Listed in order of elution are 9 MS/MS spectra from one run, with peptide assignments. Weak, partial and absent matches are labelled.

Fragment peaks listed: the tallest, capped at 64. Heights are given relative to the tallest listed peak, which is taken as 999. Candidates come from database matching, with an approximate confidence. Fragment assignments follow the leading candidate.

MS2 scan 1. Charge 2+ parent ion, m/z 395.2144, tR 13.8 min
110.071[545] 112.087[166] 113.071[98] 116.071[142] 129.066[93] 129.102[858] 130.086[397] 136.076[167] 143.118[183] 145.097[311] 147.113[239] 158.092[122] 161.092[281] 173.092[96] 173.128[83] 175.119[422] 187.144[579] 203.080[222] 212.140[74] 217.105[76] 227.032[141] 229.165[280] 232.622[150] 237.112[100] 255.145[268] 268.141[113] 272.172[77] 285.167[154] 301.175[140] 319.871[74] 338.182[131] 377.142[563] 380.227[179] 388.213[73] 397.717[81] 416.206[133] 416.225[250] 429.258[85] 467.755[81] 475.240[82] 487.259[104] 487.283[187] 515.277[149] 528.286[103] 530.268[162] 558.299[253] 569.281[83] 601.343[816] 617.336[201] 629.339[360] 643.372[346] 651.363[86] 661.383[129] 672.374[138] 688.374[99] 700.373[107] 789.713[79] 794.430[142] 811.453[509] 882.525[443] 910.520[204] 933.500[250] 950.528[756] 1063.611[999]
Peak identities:
112.087 Imm-R-NH3
145.097 a2
161.092 y2
173.092 b2
416.225 b4
530.268 b6
601.343 a7
617.336 y7
629.339 b7
672.374 a8
688.374 y8
700.373 b8
Rank 1: TASRGGVAA (0.90)
Explained intensity: 20%
Measured neutral mass: 788.414 Da

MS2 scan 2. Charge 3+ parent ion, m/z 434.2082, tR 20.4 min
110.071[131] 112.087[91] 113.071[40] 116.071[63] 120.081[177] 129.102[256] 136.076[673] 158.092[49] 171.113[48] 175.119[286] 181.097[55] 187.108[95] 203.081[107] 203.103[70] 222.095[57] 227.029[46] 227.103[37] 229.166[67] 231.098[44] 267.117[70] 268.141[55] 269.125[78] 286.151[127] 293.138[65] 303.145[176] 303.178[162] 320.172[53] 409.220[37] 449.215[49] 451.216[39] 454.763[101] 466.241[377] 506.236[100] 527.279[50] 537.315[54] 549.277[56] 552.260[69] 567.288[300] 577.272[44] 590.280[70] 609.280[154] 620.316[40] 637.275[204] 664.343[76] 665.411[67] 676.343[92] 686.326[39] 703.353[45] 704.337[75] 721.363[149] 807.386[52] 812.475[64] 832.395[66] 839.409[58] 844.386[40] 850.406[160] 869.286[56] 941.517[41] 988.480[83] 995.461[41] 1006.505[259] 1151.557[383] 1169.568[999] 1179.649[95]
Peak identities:
112.087 Imm-R-NH3
136.076 Imm-Y
158.092 y1-NH3
175.119 y1
267.117 a2
286.151 y2-NH3
303.178 y2
320.172 internal-YR
449.215 y3-NH3
451.216 b3
466.241 y3
506.236 internal-YREG
549.277 y4-H2O
567.288 y4
609.280 a5
637.275 b5
664.343 y5
703.353 y6-H2O
704.337 y6-NH3
721.363 y6
832.395 y7-H2O
850.406 y7
1006.505 y8
1151.557 y9-H2O
1169.568 y9
Rank 1: MYREGPTYQR (0.99)
Explained intensity: 64%
Measured neutral mass: 1299.603 Da

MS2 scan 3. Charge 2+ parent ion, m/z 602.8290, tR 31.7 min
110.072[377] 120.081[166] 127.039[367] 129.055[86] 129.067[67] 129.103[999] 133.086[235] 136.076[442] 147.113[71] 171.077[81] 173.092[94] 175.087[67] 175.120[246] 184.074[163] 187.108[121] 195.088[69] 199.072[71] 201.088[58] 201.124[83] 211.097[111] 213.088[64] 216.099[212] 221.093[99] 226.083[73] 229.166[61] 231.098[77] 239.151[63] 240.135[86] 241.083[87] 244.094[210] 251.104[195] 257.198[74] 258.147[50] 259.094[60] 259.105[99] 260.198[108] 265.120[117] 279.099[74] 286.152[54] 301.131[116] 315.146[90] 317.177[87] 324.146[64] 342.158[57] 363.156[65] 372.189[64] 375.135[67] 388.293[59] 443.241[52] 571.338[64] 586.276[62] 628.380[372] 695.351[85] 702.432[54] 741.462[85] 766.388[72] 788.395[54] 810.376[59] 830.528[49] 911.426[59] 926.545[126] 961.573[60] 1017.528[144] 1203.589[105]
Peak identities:
216.099 a2
226.083 b2-H2O
244.094 b2
260.198 y2
375.135 b3
388.293 y3
702.432 y5
830.528 y6
961.573 y7
Rank 1: NEMKWQKKI (0.90)
Explained intensity: 11%
Measured neutral mass: 1203.643 Da

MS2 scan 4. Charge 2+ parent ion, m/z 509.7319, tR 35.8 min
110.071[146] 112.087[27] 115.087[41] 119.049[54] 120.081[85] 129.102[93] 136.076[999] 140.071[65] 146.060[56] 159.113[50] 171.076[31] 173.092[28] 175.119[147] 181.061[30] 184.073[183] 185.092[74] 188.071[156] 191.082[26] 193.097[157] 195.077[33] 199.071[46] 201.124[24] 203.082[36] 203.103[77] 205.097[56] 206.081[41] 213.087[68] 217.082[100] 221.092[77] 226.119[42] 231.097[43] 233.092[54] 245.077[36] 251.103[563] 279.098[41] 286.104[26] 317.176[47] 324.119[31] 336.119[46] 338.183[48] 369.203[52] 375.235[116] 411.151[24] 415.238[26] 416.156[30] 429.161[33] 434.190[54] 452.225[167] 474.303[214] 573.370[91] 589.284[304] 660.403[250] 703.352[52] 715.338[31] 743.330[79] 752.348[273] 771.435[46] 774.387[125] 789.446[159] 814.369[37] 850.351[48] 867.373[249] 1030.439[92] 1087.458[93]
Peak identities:
112.087 Imm-R-NH3
205.097 y1
217.082 a2
245.077 b2
703.352 y6
715.338 a7
743.330 b7
774.387 y7
814.369 b8
Rank 1: DEAARAEAW (0.90)
Explained intensity: 8%
Measured neutral mass: 1017.449 Da
Further peaks fit a co-eluting peptide: ETESVVSLR, 2+, precursor 510.27. Ions: y1 175.119, b2 231.097, y3 375.235, y4 474.303, y5 573.370, y6 660.403, y7 789.446

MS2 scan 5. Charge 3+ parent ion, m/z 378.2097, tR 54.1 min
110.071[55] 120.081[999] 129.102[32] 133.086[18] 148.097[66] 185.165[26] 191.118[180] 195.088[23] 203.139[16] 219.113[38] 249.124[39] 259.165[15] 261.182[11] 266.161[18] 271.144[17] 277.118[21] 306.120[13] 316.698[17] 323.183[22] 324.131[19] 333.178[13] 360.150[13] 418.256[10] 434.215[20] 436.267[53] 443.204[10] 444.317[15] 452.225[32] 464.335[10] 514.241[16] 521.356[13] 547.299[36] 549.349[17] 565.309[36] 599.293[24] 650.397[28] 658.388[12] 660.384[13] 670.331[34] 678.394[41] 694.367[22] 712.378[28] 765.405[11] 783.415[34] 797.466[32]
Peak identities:
110.071 Imm-H
129.102 y1-H2O
195.088 b2
323.183 b3
333.178 y3
418.256 b4-H2O
436.267 b4
521.356 a5
549.349 b5
Rank 1: GHKIIHNGEK (0.35) / FAFEGHKLIA (0.30)
Measured neutral mass: 1131.607 Da

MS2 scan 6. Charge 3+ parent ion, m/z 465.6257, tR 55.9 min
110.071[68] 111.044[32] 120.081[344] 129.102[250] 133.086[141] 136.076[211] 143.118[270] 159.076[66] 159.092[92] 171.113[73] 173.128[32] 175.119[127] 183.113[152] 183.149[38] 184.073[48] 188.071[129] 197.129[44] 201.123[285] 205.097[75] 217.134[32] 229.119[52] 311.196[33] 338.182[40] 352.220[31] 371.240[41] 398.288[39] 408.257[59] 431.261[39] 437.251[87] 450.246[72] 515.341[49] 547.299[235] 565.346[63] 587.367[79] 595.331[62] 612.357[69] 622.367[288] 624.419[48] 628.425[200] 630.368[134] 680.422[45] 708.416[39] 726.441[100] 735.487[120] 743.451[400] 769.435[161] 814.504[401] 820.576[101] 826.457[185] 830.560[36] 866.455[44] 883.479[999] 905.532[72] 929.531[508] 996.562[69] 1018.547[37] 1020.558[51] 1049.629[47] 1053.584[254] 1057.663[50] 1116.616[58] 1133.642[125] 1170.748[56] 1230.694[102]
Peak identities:
120.081 Imm-F
175.119 y1
197.129 a2
450.246 y3
547.299 y4
735.487 b6
830.560 b7-H2O
1057.663 y8
1170.748 y9
Rank 1: [Gln->pyro-Glu]-QLLLRKLPFQR (0.90)
Explained intensity: 13%
Measured neutral mass: 1393.855 Da

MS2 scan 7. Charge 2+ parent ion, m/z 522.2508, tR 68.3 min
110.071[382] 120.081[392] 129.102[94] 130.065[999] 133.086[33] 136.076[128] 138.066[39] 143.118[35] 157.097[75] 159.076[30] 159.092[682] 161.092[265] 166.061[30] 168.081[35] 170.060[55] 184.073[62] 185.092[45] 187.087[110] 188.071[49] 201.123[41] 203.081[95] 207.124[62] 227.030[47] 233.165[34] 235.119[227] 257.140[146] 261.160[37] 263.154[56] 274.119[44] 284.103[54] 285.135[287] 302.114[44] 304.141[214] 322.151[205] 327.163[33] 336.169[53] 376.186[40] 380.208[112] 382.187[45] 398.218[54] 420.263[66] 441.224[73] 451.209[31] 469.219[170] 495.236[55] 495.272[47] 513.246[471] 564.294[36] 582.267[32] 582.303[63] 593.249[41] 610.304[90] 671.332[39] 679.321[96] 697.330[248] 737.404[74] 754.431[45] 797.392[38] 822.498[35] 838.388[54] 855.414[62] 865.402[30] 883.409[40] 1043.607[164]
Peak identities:
110.071 Imm-H
120.081 Imm-F
157.097 a2
159.092 Imm-W
161.092 y2
185.092 b2
207.124 internal-PH-CO
233.165 internal-FL-CO
235.119 internal-PH
257.140 internal-HF-CO
261.160 internal-FL
274.119 internal-DW-CO
285.135 internal-HF
302.114 internal-DW
304.141 b3-H2O
322.151 b3
376.186 internal-FLD
382.187 internal-PHF
398.218 internal-HFL
441.224 a4
451.209 b4-H2O
469.219 b4
495.272 internal-PHFL
513.246 precursor-H2O++
564.294 b5-H2O
582.303 b5
679.321 b6-H2O
697.330 b6
855.414 a7
865.402 b7-H2O
883.409 b7
Rank 1: SPHFLDWAA (0.99)
Explained intensity: 61%
Measured neutral mass: 1042.487 Da

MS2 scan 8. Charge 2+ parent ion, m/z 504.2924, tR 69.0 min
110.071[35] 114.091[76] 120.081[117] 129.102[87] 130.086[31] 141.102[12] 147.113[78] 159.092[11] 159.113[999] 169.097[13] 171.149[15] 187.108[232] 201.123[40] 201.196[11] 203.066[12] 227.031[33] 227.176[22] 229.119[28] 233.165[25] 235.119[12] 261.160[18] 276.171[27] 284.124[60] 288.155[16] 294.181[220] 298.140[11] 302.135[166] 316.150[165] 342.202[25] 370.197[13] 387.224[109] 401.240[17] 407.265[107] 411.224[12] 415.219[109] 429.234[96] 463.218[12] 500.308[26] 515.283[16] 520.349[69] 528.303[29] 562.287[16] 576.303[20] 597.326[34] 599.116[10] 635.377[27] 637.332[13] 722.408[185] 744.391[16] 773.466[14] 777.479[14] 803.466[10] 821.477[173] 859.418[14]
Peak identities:
120.081 Imm-F
129.102 y1-H2O
130.086 y1-NH3
147.113 y1
159.113 a2
169.097 b2-H2O
187.108 b2
201.123 internal-DI-CO
203.066 internal-SD
227.176 internal-IL
229.119 internal-DI
233.165 internal-LF-CO
261.160 internal-LF
276.171 y2-H2O
284.124 internal-VSD-H2O
294.181 y2
298.140 internal-SDI-H2O
302.135 internal-VSD
316.150 internal-SDI
342.202 internal-DIL
407.265 y3
415.219 internal-VSDI
429.234 internal-SDIL
520.349 y4
635.377 y5
722.408 y6
803.466 y7-H2O
821.477 y7
Rank 1: SVVSDILFK (0.99)
Explained intensity: 84%
Measured neutral mass: 1006.570 Da

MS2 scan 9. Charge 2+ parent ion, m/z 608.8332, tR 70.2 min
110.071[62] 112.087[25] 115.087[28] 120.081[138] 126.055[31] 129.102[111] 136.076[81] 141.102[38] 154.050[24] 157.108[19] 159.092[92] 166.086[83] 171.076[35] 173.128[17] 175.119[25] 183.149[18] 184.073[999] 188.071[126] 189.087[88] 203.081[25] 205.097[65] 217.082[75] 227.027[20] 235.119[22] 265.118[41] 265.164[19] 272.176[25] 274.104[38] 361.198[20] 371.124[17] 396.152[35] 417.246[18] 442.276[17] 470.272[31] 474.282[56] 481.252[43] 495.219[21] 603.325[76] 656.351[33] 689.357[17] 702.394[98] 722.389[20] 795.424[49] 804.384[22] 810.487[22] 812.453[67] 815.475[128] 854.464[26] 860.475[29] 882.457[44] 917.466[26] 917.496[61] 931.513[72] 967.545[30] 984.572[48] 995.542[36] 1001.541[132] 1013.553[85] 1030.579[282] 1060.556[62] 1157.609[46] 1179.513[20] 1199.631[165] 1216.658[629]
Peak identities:
112.087 Imm-R-NH3
159.092 Imm-W
205.097 y1
442.276 a4
470.272 b4
656.351 b5
795.424 b6-NH3
812.453 b6
860.475 y6
882.457 b7-NH3
931.513 y7
995.542 b8-NH3
1060.556 y8
1216.658 precursor
Rank 1: REAIWRSLW (0.90)
Explained intensity: 25%
Measured neutral mass: 1215.652 Da
Further peaks fit a co-eluting peptide: SEGELVELRW, 2+, precursor 609.31. Ions: b2 217.082, b3 274.104, y2 361.198, y3 474.282, y4 603.325, y5 702.394, y6 815.475, y8 1001.541

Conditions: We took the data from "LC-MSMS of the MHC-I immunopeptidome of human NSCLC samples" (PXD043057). Sampled organism(s): Homo sapiens. Recorded for this sample: material: lung tumor tissue; clinical group: non-small cell lung carcinoma; extract: MHC class I immunoprecipitation (W6/32), eluted peptides. Enzyme: none (no digestion step). Mass spectrometer used: orbitrap.